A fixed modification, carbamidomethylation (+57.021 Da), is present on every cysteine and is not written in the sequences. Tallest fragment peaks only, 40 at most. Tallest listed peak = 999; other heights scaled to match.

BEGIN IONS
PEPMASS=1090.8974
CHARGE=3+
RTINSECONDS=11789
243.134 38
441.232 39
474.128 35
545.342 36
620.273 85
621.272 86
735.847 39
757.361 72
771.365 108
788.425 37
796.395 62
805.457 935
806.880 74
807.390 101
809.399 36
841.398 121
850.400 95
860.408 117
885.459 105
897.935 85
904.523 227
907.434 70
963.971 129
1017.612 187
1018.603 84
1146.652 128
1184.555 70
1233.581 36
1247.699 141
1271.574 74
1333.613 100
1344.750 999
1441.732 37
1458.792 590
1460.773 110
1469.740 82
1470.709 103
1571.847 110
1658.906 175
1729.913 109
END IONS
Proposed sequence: VTNNM(ox)QRPGFATHAASINPTELVPYGLSLR
How sure: 0.90
Elemental formula: C143H228N42O44S; Precursor mass error: +2.7 ppm; Backbone bonds with an ion: 13 of 29; Protein match: Integrin beta-4 (ITGB4, P16144); Species: Homo sapiens; Observed mass: 3269.670 Da
Fragment annotation: y5 545.342, y7 +PY 805.457, y8 +V 904.523, y9 +L 1017.612, y10 +E 1146.652, y11 +T 1247.699, y12 +P 1344.750, y13 +N 1458.792, y15 +SI 1658.906, b7 860.408, b13++ 735.847, b14++ +A 771.365, b15++ +A 806.880, b16++ +S 850.400, b18++ +IN 963.971, y7-NH3 788.425, y27-H2O++ 1469.740, b16-H2O++ 841.398, b17-H2O++ 897.935, internal-EL 243.134, internal-PTEL 441.232

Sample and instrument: Sample source (organism): Homo sapiens. Sample details: material: cell line; strain: OVKATE. The protein sample was treated with trypsin for digestion. Which fragmentation method? HCD.